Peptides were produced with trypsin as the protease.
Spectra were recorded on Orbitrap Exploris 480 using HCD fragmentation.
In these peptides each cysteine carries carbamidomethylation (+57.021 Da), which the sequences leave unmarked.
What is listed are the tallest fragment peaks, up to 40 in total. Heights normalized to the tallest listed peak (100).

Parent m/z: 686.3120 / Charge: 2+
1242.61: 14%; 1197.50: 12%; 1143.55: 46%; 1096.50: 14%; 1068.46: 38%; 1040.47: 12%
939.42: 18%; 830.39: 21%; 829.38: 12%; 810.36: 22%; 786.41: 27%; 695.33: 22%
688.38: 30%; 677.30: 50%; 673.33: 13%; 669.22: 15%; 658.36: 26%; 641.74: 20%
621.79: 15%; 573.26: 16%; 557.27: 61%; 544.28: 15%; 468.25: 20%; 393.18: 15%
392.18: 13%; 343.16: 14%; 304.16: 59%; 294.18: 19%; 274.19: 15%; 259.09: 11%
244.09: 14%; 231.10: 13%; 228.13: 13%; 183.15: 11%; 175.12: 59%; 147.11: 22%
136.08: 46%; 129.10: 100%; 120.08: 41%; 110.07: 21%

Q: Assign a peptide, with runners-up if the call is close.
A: EEFRDYVEER (prob. 0.99)

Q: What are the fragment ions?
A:
120.08	imm. F
136.08	imm. Y
175.12	y1
231.10	a2
259.09	b2
304.16	y2
392.18	internal YVE
557.27	y8++
621.79	y9++
677.30	parent-H2O++
695.33	y5
810.36	y6
939.42	b7
1040.47	a8
1068.46	b8
1096.50	y8-NH3
1197.50	b9

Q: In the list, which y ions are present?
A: y1, y2, y5, y6, y8 and y9.

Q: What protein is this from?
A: Guanine nucleotide-binding protein G(T) subunit gamma-T1 (GNGT1, P02698), residues 38 to 47.